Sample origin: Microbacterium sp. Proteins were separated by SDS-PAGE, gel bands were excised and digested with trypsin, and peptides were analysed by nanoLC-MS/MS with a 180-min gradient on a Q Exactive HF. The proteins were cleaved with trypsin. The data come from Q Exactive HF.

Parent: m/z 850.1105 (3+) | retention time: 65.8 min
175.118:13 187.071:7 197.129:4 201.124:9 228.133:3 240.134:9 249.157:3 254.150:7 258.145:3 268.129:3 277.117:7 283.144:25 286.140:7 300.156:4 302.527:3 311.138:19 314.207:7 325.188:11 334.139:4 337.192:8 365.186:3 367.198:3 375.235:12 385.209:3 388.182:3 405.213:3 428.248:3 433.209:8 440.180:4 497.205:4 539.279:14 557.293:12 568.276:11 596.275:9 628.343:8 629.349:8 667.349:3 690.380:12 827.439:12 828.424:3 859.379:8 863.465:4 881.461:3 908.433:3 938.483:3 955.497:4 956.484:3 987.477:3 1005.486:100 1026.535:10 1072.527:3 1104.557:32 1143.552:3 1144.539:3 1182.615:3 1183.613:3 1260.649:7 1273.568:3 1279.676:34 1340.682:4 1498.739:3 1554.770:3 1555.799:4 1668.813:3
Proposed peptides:
* EGIKEPVQIGSMPGVAQHSLDSLR (prob. 0.99)
Calculated mass: 2547.3115 Da
Matched intensity: 36%
Cleavages seen: 14 of 23
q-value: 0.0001
Peak assignments: 175.12 (y1), 187.07 (b2), 228.13 (internal-GVA), 240.13 (internal-IGS-H2O), 254.15 (internal-PGV), 258.15 (internal-IGS), 300.16 (b3), 325.19 (internal-PVQ), 375.24 (y3), 405.21 (y7-H2O²⁺), 428.25 (b4), 539.28 (b5-H2O), 557.29 (b5), 690.38 (y6), 827.44 (y7), 863.47 (b8-H2O), 881.46 (b8), 938.48 (y8-NH3), 955.50 (y8), 1026.54 (y9), 1182.62 (y11), 1183.61 (y11 isotope), 1279.68 (y12), 1554.77 (y15)